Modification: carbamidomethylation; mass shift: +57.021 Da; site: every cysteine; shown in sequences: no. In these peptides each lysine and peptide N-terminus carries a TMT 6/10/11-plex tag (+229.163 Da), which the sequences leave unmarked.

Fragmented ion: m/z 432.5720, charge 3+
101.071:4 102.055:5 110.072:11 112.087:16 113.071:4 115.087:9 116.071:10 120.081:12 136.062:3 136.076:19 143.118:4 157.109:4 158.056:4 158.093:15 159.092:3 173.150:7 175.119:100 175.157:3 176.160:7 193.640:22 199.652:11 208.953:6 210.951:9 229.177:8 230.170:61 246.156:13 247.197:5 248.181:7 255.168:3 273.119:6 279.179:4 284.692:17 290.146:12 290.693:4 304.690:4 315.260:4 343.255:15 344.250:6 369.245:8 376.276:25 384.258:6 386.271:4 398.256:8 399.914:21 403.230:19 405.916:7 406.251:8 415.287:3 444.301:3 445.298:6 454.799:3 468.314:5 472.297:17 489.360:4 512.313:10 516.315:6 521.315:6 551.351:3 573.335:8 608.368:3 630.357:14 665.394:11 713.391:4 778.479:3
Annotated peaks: 112.087 (imm(R-NH3)) | 157.109 (y1-H2O) | 158.093 (y1-NH3) | 175.119 (y1) | 193.640 (b1 2+) | 230.170 (intact tag) | 273.119 (y2-NH3) | 284.692 (b3-H3PO4 2+) | 290.146 (y2) | 386.271 (b1) | 398.256 (b6-H3PO4 2+) | 399.914 (precursor-H3PO4 3+) | 403.230 (y3) | 454.799 (b7-H3PO4 2+) | 468.314 (b2-NH3) | 512.313 (b8-H3PO4 2+) | 516.315 (y4) | 573.335 (y5) | 630.357 (y6) | 713.391 (y7-H3PO4)
Best hit: RVT(+79.97)GGLLDR
Assignment confidence: 99%
Runners-up: none
Calculated monoisotopic mass: 1294.6961 Da | Mass error: -1.5 ppm | Explained intensity: 53% | Bonds covered: 7 of 8 | Source protein: Ankyrin-3 (ANK3, Q12955) | Precursor neutral mass: 1294.694 Da | Residues whose order the peaks leave open: V2-T3

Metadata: Origin (species): Homo sapiens. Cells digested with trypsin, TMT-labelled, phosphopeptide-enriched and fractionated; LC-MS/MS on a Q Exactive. Recorded for this sample: strain: MCF-7; material: cells; mixed conditions: estrogen; estrogen plus rapamycin. For these measurements the instrument was Q Exactive.